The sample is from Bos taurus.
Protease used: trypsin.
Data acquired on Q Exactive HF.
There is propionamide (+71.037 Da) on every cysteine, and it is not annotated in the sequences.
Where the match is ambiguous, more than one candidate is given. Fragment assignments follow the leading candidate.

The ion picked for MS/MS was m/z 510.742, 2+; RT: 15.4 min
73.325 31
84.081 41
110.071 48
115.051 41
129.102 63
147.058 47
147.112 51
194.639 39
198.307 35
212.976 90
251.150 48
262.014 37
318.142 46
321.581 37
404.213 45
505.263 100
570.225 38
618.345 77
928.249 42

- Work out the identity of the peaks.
  147.112 y(1)
404.213 y(3)
505.263 y(4)
618.345 y(5)
115.051 b(2)
129.102 y(1)-H2O
84.081 imm. K-NH3

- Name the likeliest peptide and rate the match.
  GGGGCLTQEK (confidence 99%)

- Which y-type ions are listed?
  y1, y3, y4 and y5.

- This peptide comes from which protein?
  Ribose-5-phosphate isomerase (RPIA, Q3T186), residues 128 to 137.

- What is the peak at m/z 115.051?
  For m/z 115.051, the assignment is b(2): the first 2 residues (GG), charge 1+.

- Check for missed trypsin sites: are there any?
  None were missed.